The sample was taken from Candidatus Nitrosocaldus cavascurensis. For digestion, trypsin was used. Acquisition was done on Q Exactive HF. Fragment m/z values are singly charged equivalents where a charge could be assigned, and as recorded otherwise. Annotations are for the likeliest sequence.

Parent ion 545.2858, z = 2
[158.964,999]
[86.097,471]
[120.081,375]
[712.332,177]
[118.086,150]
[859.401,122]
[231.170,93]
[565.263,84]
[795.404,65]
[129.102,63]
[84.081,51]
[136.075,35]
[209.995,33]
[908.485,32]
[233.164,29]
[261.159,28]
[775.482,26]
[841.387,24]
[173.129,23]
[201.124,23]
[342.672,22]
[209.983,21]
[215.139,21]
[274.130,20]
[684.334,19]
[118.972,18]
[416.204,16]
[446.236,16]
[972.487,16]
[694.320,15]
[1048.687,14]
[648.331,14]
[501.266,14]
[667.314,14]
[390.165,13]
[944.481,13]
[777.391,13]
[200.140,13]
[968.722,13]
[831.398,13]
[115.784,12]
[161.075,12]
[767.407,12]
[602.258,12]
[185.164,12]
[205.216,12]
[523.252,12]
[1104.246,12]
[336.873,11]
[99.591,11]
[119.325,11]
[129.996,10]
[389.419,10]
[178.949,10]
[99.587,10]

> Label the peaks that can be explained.
84.081 (K-NH3 immonium), 86.097 (L/I immonium), 118.086 (y1), 120.081 (F immonium), 231.170 (y2), 233.164 (internal FL-CO), 261.159 (internal FL), 274.130 (b5-H2O^2+), 501.266 (b5-CH4SO), 565.263 (b5), 648.331 (b6-CH4SO), 684.334 (a6), 694.320 (b6-H2O), 712.332 (b6), 795.404 (b7-CH4SO), 841.387 (b7-H2O), 859.401 (b7), 908.485 (b8-CH4SO), 972.487 (b8)

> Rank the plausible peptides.
KTTSM(ox)FFLV (98%)